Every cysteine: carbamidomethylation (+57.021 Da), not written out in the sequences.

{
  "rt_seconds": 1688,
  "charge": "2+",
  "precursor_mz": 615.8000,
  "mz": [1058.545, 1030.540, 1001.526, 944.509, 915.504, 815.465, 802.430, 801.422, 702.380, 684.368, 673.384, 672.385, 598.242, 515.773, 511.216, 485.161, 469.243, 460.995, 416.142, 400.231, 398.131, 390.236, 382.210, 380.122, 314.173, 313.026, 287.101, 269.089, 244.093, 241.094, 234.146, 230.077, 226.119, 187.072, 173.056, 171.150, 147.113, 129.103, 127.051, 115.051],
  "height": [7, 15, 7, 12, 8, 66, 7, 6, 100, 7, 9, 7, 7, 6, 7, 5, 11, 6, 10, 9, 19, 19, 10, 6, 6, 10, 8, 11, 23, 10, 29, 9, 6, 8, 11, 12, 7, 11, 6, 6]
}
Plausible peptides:
* GDGGELSPQGVSK: 90%
Error: -2.7 ppm; Explained intensity: 75%; Cleavages seen: 8 of 12; Protein match: Raftlin (RFTN1, Q14699); Location: 244-256; Residues the ladder does not order: G1-D2, S7-Q9, G10-V11
Matched peaks: 115.051 = int. GG | 129.103 = y1-H2O+ | 147.113 = y1+ | 173.056 = b2+ | 187.072 = int. GE | 226.119 = int. PQ | 230.077 = b3+ | 234.146 = y2+ | 244.093 = int. GGE | 269.089 = b4-H2O+ | 287.101 = b4+ | 382.210 = int. PQGV | 390.236 = y4+ | 398.131 = b5-H2O+ | 416.142 = b5+ | 469.243 = int. PQGVS | 511.216 = b6-H2O+ | 684.368 = y7-H2O+ | 702.380 = y7+ | 815.465 = y8+ | 944.509 = y9+ | 1001.526 = y10+ | 1058.545 = y11+

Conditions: Taxonomy: Homo sapiens. Fragmentation type: HCD.